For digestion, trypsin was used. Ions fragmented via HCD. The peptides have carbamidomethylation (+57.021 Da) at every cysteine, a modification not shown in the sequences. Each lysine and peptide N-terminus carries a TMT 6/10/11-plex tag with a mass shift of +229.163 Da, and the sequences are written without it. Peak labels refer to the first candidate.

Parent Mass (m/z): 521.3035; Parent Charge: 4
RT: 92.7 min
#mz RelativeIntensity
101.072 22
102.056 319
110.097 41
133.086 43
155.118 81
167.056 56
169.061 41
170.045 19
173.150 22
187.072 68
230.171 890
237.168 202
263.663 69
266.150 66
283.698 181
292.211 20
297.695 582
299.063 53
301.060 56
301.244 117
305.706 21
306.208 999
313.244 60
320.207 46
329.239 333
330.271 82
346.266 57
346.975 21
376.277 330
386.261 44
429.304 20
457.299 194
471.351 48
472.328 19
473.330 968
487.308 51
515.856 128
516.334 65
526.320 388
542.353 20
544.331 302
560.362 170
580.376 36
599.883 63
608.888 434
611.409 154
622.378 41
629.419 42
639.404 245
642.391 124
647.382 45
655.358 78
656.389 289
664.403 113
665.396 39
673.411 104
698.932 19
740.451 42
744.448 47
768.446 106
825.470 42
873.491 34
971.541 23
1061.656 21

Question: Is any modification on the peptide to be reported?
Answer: Modified: yes (phosphorylation on S3).

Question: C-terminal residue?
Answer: Lysine, K.

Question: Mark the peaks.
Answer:
| m/z | ion |
|---|---|
| 376.277 | y1 |
| 473.330 | y2 |
| 237.168 | y2++ |
| 560.362 | y3 |
| 515.856 | y5++ |
| 580.376 | y6++ |
| 608.888 | y7++ |
| 673.411 | y8++ |
| 329.239 | b1 |
| 457.299 | b2 |
| 542.353 | y3-H2O |
| 599.883 | y7-H2O++ |
| 664.403 | y8-H2O++ |
| 526.320 | b3-H3PO4 |
| 639.404 | b4-H3PO4 |
| 768.446 | b5-H3PO4 |
| 825.470 | b6-H3PO4 |
| 656.389 | b8-H3PO4++ |
| 301.244 | a1 |
| 429.304 | a2 |
| 169.061 | EG-H2O internal |
| 187.072 | EG internal |
| 471.351 | KL internal |
| 487.308 | EK internal |
| 544.331 | GEK internal |
| 101.072 | Imm-Q |
| 102.056 | Imm-E |
| 230.171 | whole tag |

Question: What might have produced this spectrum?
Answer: VQS[Phospho]LEGEKLSPK (confidence 0.99)